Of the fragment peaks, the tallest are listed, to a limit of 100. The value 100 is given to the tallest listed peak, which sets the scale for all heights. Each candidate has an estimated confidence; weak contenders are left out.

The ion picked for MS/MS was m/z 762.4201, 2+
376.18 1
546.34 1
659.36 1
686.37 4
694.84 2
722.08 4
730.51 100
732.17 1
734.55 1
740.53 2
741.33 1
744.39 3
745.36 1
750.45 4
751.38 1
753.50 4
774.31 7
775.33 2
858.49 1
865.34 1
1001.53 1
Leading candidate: (tmt)-MNALDLNM(ox)K(tmt)
Conf.: 90%
Other candidates: none
Modified residues: a TMT 6/10/11-plex tag on the N-terminus, oxidation on M8 and a TMT 6/10/11-plex tag on K9
Chemical formula: C59[13C]8H116N14[15N]2O19S2
Precursor error: +0.2 ppm
Matched intensity: 13%
Bonds covered: 1 of 8
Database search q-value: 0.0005
Protein match: Heme oxygenase 2 (HMOX2, P30519)
Observed mass: 1522.826 Da
Peak annotations:
- b_5+, 774.31
- y_4+, 750.45
- p-H2O++, 753.50
- b_5+ iso1, 775.33
- y_4+ iso1, 751.38

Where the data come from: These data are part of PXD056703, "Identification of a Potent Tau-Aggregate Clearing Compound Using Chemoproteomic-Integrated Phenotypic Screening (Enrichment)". Sample from Homo sapiens. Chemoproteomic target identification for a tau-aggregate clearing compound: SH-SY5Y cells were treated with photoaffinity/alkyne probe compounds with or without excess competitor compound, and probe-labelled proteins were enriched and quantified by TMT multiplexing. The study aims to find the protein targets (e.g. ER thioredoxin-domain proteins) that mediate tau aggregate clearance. Recorded for this sample: strain: SH-SY5Y; material: cell lysate; extract: streptavidin enrichment of probe-labelled proteins. Enzyme used for proteolysis: trypsin. Instrument and fragmentation method: Orbitrap Fusion Lumos, CID. Expect fragment mass errors of up to 0.5 m/z.